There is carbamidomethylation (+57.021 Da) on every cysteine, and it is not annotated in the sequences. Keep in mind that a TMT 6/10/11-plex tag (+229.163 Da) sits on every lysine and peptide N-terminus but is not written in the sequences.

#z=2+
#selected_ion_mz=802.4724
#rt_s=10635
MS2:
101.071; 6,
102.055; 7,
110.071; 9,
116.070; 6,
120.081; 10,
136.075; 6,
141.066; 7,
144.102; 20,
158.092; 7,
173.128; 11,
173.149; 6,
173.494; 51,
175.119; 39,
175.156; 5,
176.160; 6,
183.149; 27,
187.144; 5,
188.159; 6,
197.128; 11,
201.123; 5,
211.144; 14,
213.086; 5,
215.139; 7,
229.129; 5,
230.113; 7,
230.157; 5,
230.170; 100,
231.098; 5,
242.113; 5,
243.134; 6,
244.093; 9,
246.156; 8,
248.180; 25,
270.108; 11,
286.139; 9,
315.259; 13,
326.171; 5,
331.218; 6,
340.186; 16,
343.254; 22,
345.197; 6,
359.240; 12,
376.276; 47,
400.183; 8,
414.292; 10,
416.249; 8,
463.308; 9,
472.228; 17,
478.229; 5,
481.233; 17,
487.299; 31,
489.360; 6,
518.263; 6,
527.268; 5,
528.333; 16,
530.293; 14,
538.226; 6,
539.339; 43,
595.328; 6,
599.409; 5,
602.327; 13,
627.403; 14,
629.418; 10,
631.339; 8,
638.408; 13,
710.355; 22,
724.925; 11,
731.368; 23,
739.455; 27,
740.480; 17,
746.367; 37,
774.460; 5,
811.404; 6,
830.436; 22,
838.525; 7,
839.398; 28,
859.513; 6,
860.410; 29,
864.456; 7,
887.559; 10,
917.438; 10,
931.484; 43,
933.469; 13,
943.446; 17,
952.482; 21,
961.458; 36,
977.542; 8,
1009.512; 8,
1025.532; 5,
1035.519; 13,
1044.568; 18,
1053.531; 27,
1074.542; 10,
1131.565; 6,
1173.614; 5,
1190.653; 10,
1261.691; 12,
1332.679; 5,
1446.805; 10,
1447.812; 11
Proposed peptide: LANVLFTQELAR
ID confidence: secure, 99%
Precursor error: +0.4 ppm; Explained intensity: 25%; Cleavages seen: 9 of 11; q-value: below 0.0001; Observed mass: 1602.930 Da
Fragment assignments: 175.119 y1; 246.156 y2; 359.240 y3; 864.456 y7; 977.542 y8; 1190.653 y10; 1261.691 y11; 343.254 b1; 414.292 b2; 528.333 b3; 627.403 b4; 740.480 b5; 887.559 b6; 158.092 y1-17; 229.129 y2-17; 530.293 y9-17^2; 315.259 a1; 599.409 a4; 101.071 Q immonium; 102.055 E immonium; 120.081 F immonium; 230.170 intact tag
Apparently also in the isolation window: WNTDNTLGTEITVEDQLAR/3 at m/z 802.41, with 487.299 y4; 602.327 y5; 631.339 b3; 731.368 y6; 746.367 b4; 830.436 y7; 860.410 b5; 931.484 y8; 961.458 b6; 1044.568 y9; 1074.542 b7; 1131.565 b8; 1173.614 y10

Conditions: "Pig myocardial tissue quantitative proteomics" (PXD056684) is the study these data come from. The sample under study is from Sus scrofa domesticus. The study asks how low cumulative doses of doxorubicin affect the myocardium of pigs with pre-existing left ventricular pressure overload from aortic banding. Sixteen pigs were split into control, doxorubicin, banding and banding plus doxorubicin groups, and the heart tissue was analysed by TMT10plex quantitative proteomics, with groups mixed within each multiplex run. Conditions of this sample: strain: Large White; material: myocardial tissue. Proteins were cut into peptides with trypsin. Measured on Orbitrap Fusion (HCD).